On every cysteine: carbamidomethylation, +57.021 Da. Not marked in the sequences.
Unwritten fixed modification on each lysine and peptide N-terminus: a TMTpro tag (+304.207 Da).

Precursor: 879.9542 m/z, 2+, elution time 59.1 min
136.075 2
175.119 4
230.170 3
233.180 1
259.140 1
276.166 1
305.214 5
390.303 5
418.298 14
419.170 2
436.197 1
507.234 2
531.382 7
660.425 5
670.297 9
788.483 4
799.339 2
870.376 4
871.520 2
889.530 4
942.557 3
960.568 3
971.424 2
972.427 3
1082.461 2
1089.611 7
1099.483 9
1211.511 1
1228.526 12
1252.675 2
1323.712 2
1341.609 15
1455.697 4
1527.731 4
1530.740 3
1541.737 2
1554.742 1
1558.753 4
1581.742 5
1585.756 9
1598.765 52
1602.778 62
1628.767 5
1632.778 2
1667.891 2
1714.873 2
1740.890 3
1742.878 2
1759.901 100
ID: LIEQTAEYACTR
Match confidence: 99%
Alternative assignments: n/a
Modified residues: only the fixed ones
Molecular formula: C69[13C]7H124N18[15N]2O25S
Intensity explained: 33%
Bond coverage: 11 of 11
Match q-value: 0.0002
Protein match: Complex I assembly factor ACAD9, mitochondrial (Acad9, B1WC61)
Location: 322-333
Precursor neutral mass: 1757.894 Da
Residues the ladder does not order: none
Peak annotations:
136.075 2 immonium Y
175.119 4 y1
230.170 3 unknown
233.180 1 unknown
259.140 1 y2-NH3
276.166 1 y2
305.214 5 whole tag
390.303 5 a1
418.298 14 b1
419.170 2 y3-NH3
436.197 1 y3
507.234 2 y4
531.382 7 b2
660.425 5 b3
670.297 9 y5
788.483 4 b4
799.339 2 y6
870.376 4 y7
871.520 2 b5-H2O
889.530 4 b5
942.557 3 b6-H2O
960.568 3 b6
971.424 2 y8
972.427 3 y8 13C
1082.461 2 y9-NH3
1089.611 7 b7
1099.483 9 y9
1211.511 1 unknown
1228.526 12 y10
1252.675 2 b8
1323.712 2 b9
1341.609 15 y11
1455.697 4 unknown
1527.731 4 unknown
1530.740 3 unknown
1541.737 2 unknown
1554.742 1 unknown
1558.753 4 unknown
1581.742 5 unknown
1585.756 9 unknown
1598.765 52 unknown
1602.778 62 unknown
1628.767 5 unknown
1632.778 2 unknown
1667.891 2 unknown
1714.873 2 unknown
1740.890 3 unknown
1742.878 2 unknown
1759.901 100 unknown

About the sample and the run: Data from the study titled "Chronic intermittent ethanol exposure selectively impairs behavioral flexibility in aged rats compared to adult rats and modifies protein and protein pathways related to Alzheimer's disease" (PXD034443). The sample derives from Rattus norvegicus. Conditions of this sample: material: hippocampus; time: young adult (8 weeks old at start); tmt mix: ethanol gavage and water gavage rats; fraction: 22. The proteins underwent trypsin digestion. MS instrument: Q Exactive HF.